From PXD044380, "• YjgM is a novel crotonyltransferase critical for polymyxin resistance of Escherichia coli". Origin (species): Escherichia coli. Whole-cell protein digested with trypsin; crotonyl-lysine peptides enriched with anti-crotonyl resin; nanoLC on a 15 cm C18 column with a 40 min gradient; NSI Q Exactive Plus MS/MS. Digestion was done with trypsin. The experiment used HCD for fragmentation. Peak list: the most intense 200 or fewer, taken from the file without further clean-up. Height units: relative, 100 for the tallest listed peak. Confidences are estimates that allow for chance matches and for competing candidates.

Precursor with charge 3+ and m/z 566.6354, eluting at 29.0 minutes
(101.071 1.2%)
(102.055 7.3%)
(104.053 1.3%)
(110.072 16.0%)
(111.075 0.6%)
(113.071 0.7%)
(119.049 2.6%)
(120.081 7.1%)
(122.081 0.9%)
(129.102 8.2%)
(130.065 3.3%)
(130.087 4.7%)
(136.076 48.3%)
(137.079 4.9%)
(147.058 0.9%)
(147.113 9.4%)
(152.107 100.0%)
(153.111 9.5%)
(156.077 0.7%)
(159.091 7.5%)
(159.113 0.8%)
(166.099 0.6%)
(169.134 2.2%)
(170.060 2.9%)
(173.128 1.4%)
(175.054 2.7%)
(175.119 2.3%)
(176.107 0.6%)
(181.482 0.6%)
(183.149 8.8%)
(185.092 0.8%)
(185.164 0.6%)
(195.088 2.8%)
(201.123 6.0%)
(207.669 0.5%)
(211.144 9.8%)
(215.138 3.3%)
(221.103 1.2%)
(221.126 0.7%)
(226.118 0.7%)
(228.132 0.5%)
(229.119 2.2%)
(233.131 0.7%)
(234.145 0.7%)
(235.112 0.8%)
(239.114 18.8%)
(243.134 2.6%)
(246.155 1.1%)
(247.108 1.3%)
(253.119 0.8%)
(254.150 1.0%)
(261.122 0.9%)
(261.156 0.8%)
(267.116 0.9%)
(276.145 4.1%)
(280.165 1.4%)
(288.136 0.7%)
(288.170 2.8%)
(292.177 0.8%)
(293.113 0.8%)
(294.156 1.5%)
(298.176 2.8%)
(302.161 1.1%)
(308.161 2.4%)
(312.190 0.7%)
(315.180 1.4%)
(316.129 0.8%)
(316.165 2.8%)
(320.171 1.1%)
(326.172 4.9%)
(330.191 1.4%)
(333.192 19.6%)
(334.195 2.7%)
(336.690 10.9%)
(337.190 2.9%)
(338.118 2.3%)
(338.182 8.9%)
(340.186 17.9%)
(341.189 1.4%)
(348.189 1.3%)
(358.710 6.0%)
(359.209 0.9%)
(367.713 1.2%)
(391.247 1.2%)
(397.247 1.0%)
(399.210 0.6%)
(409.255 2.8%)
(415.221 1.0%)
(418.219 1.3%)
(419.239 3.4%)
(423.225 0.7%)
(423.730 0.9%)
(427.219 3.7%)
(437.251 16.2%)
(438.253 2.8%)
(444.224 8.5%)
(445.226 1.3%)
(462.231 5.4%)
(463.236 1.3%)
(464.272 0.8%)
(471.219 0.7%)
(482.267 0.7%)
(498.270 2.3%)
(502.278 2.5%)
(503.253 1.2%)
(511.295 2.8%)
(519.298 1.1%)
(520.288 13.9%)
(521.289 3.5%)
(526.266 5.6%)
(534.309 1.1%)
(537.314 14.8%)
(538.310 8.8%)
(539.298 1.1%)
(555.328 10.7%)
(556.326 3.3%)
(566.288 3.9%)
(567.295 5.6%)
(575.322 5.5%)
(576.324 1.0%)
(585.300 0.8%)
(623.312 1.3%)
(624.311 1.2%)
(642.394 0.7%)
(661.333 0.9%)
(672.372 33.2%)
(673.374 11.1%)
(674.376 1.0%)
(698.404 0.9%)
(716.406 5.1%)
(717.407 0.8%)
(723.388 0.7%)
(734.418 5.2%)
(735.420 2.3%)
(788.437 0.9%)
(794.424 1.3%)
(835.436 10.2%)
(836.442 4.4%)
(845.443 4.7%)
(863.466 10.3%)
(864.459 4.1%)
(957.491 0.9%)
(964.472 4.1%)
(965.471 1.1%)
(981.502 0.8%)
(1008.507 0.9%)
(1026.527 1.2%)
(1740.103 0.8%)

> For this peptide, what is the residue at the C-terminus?
The residue is lysine (K).

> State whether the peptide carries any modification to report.
Yes. Reportable: crotonylation on K6.

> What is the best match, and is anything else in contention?
HTVVTK[Crotonyl]EYPLEWK, confident, 99%

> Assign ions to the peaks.
147.113 y1 | 333.192 y2 | 462.231 y3 | 575.322 y4 | 672.372 y5 | 336.690 y5(2+) | 835.436 y6 | 418.219 y6(2+) | 964.472 y7 | 239.114 b2 | 338.182 b3 | 437.251 b4 | 734.418 b6 | 367.713 b6(2+) | 863.466 b7 | 1026.527 b8 | 129.102 y1-18 | 130.087 y1-17 | 315.180 y2-18 | 316.165 y2-17 | 444.224 y3-18 | 221.103 b2-18 | 320.171 b3-18 | 419.239 b4-18 | 520.288 b5-18 | 716.406 b6-18 | 358.710 b6-18(2+) | 845.443 b7-18 | 423.225 b7-18(2+) | 1008.507 b8-18 | 409.255 a4 | 173.128 internal TV-28 | 183.149 internal PL-28 | 201.123 internal TV | 211.144 internal PL | 215.138 internal LE-28 | 243.134 internal LE | 261.122 internal YP | 280.165 internal TK[Crotonyl]-18 | 288.136 internal EW-28 | 293.113 internal EY | 298.176 internal TK[Crotonyl] | 308.161 internal K[Crotonyl]E-18 | 316.129 internal EW | 326.172 internal K[Crotonyl]E | 340.186 internal PLE | 397.247 internal VTK[Crotonyl] | 427.219 internal TK[Crotonyl]E | 503.253 internal EYPL | 526.266 internal PLEW | 102.055 immonium E | 110.072 immonium H | 136.076 immonium Y | 159.091 immonium W | 111.075 immonium H M+1 | 137.079 immonium Y M+1 | 334.195 y2 M+1 | 337.190 y5(2+) M+1 | 341.189 internal PLE M+1 | 359.209 b6-18(2+) M+1 | 438.253 b4 M+1 | 445.226 y3-18 M+1 | 463.236 y3 M+1 | 521.289 b5-18 M+1 | 576.324 y4 M+1 | 673.374 y5 M+1 | 674.376 y5 M+2 | 717.407 b6-18 M+1 | 735.420 b6 M+1 | 836.442 y6 M+1 | 965.471 y7 M+1

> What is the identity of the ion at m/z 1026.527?
Identity of m/z 1026.527: b8 - the first 8 residues (HTVVTKEY), charge 1+.

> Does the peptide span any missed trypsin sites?
Zero missed sites.